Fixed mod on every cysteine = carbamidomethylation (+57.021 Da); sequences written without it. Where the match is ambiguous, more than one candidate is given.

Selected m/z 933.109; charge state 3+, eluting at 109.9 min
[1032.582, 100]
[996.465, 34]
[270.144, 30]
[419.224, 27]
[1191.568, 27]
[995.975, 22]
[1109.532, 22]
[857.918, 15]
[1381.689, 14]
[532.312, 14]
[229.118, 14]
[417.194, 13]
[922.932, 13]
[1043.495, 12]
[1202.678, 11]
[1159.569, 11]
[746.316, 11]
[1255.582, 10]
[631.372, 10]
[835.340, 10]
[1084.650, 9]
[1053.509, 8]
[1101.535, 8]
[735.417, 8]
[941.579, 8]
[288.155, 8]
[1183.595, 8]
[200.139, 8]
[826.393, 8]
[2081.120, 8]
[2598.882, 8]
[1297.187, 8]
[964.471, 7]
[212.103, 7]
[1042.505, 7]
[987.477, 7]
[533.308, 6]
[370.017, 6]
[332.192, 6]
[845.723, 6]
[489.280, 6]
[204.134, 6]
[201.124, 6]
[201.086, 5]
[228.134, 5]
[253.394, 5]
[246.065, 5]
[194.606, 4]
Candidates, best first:
1. STVEYNIFEGM(+15.99)ECHGSPLVVISQGK: strong, 90%
Mods: oxidation on M11
Formula: C121H189N31O41S2
Calculated monoisotopic mass: 2796.3099 Da
Bonds covered: 11 of 24
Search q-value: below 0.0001
Protein match: Dihydropyrimidinase-related protein 1 (Crmp1, P97427)
Residues: 427-451
Precursor neutral mass: 2796.305 Da
Stretches of unproven order: S1-V3, N6-I7, F8-E9, G10-H14, G15-V19, G24-K25
Peak identities: 204.134 y2, 270.144 b3-18, 288.155 b3, 332.192 y3, 417.194 b4, 419.224 y4, 532.312 y5, 631.372 y6, 857.918 y16(2+), 987.477 y18-17(2+), 995.975 y18(2+), 1043.495 y19-18(2+), 1084.650 y11, 1109.532 y20(2+), 1255.582 y22(2+)
Likely interfering peptide: AEYEGDGIPTVFVSVAGR [z=2] - 201.086 b2, 489.280 y5, 735.417 y7, 835.340 b8, 1032.582 y10

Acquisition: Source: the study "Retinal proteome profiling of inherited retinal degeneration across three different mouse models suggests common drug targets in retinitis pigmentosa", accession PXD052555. The sample originates from Mus musculus. Experimental condition: material: retina; genotype: Pde6b rd10 homozygous; health: retinitis pigmentosa model; time: postnatal day 38; setting: dark rearing to postnatal day 28, then cyclic light rearing for 9 days; sex: male. Peptides were generated by digestion with trypsin. MS2 spectra: HCD, acquired on Q Exactive.